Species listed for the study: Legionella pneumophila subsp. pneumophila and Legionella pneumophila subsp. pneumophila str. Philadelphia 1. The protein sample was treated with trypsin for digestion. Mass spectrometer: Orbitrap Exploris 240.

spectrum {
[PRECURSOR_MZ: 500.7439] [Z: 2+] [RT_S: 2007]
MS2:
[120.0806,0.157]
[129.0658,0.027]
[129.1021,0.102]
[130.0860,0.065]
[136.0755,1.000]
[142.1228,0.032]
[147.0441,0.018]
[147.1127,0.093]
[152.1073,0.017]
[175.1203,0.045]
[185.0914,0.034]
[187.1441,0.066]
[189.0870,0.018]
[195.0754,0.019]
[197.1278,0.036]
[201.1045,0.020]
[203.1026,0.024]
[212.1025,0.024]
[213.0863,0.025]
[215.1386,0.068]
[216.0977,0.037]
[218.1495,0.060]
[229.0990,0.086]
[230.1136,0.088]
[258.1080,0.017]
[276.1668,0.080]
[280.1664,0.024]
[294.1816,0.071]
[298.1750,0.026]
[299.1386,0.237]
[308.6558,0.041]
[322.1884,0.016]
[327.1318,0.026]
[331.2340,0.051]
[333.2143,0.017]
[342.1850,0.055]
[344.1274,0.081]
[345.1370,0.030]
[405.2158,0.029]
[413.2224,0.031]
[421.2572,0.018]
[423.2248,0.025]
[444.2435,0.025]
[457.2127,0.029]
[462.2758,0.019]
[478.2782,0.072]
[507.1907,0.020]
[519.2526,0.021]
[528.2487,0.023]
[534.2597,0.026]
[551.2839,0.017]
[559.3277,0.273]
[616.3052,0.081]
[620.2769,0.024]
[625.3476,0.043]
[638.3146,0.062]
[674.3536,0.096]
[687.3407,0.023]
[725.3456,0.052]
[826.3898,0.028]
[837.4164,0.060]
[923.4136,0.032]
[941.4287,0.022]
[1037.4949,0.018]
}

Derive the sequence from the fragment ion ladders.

The precursor appears at m/z 500.7439 with charge 2+; its neutral mass is 999.473 Da.

y series, read from the C-terminus, starting from water plus a proton (19.018):
y1 147.1127: +128.0949 = K
y2 218.1495: +71.0368 = A
y3 331.2340: +113.0845 = L/I
y4 462.2758: +131.0418 = M
y5 559.3277: +97.0519 = P
y6 674.3536: +115.0259 = D
y7 837.4164: +163.0628 = Y
Last y -> MH+ (whole peptide): 163.06 = Y

The spectrum is assigned to YYDPMIAK, calculated mass 999.474 Da. The masses do not tell L from I, so that choice is not read from the ladders.

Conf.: 0.99
Peaks accounted for: 129.1021 -> y1-H2O, 130.0860 -> y1-NH3, 136.0755 -> imm(Y), 147.1127 -> y1, 185.0914 -> int. DP-CO, 201.1045 -> int. PM-CO, 213.0863 -> int. DP, 218.1495 -> y2, 229.0990 -> int. PM, 280.1664 -> y5++, 299.1386 -> a2, 327.1318 -> b2, 331.2340 -> y3, 342.1850 -> int. PMI, 344.1274 -> int. DPM, 413.2224 -> int. PMIA, 457.2127 -> int. DPMI, 462.2758 -> y4, 507.1907 -> int. YDPM, 559.3277 -> y5, 674.3536 -> y6, 837.4164 -> y7